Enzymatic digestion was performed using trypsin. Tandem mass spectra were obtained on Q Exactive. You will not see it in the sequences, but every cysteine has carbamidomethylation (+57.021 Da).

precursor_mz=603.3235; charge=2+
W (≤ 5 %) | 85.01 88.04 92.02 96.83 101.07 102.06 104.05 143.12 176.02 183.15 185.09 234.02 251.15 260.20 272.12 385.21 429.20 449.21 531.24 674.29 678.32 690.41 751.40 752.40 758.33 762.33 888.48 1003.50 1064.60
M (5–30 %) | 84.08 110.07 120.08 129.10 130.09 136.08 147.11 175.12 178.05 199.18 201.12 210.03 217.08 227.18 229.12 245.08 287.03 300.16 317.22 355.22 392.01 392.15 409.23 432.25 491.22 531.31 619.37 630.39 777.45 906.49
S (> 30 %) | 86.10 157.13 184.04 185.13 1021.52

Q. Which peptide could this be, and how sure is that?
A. ALDEFVVDGIK
How sure: almost certain, 99%

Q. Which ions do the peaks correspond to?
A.
- a2, 157.13
- L/I immonium, 86.10
- y9, 1021.52
- b2, 185.13
- y7, 777.45
- y3, 317.22
- y6, 630.39
- y5, 531.31
- int. DE, 245.08
- b3, 300.16
- y1, 147.11
- y4, 432.25
- y8, 906.49
- int. DEF, 392.15
- int. LD, 229.12
- F immonium, 120.08
- y1-H2O, 129.10
- K-NH3 immonium, 84.08
- y1-NH3, 130.09
- int. LD-CO, 201.12
- int. DE-CO, 217.08
- int. DEFV, 491.22
- y8-H2O, 888.48
- int. VDG, 272.12
- b4, 429.20
- int. VDGI, 385.21
- y2, 260.20
- D immonium, 88.04
- E immonium, 102.06

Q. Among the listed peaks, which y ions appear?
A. y1, y2, y3, y4, y5, y6, y7, y8 and y9.